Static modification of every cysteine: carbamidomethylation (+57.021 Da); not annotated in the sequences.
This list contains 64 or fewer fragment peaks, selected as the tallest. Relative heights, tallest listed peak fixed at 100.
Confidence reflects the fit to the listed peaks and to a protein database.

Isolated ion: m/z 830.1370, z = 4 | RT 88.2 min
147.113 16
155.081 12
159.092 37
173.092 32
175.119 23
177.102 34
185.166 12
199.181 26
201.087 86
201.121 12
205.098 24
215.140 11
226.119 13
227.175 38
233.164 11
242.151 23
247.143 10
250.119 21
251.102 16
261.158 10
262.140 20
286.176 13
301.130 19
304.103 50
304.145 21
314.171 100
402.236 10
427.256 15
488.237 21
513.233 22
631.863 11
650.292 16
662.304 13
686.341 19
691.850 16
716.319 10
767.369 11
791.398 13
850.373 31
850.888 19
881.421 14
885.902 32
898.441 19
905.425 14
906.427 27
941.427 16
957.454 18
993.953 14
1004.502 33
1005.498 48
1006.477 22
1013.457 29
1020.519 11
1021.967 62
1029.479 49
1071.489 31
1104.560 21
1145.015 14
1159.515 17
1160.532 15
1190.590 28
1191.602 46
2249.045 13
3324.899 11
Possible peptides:
1) AEILGNWNMFVGSQATNYGEDLTRHHDEL: high
Elemental formula: C144H213N41O48S | Monoisotopic mass: 3316.5207 Da | Precursor error: -0.6 ppm | Cleavages seen: 12 of 28 | Protein match: Reticulocalbin-3 (RCN3, Q2KJ39) | Organism: Bos taurus | Residues whose order the peaks leave open: A1-E2, G5-N8, G12-Q14, T16-D21, L22-R24, H26-L29
Matched peaks: immonium W (159.092), a2 (173.092), IL-CO internal (199.181), b2 (201.087), LT internal (215.140), IL internal (227.175), FV internal (247.143), a3 (286.176), NW internal (301.130), b3 (314.171), b4 (427.256), y4 (513.233), y5 (650.292), b7-NH3 (767.369), y14++ (850.373), b8-NH3 (881.421), y15++ (885.902), b8 (898.441), y16-NH3++ (941.427), y18-NH3++ (1013.457), y8 (1020.519), y18++ (1021.967), b9 (1029.479), y19++ (1071.489), y20++ (1145.015), b10-NH3 (1159.515)

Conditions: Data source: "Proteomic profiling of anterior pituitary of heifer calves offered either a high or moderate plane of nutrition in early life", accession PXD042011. Sample from Bos taurus. Recorded for this sample: material: anterior pituitary; treatment: high plane of nutrition; time: 21 weeks of age. The digest was prepared with trypsin. Mass spectrometer Q Exactive HF, fragmentation HCD.